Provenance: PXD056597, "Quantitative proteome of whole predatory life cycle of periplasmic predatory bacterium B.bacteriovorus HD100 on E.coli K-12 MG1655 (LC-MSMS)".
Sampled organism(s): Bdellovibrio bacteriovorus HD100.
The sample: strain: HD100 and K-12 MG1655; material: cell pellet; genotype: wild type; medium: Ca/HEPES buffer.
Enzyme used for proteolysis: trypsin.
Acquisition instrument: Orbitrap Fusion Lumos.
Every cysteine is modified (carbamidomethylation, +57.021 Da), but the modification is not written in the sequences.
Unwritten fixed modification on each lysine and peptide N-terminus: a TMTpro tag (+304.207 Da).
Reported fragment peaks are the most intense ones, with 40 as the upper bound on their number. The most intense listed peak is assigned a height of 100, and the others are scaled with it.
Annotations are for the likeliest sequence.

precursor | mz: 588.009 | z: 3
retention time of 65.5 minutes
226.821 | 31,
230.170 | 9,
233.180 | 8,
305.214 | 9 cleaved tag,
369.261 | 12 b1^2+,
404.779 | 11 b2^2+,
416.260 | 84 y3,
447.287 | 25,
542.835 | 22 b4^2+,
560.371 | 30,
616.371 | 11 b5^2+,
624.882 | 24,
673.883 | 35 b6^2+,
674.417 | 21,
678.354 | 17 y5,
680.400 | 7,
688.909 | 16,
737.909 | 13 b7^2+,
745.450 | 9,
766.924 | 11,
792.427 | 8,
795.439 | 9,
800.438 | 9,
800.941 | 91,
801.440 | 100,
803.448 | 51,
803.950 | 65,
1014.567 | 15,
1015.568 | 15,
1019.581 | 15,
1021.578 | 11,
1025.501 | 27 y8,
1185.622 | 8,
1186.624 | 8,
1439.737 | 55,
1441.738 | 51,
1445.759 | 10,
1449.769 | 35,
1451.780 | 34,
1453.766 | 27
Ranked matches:
- KAFEFDQLR 0.99
Explained intensity: 23%; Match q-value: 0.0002; From protein: GTP pyrophosphokinase (Bd1570, Q6MMQ6)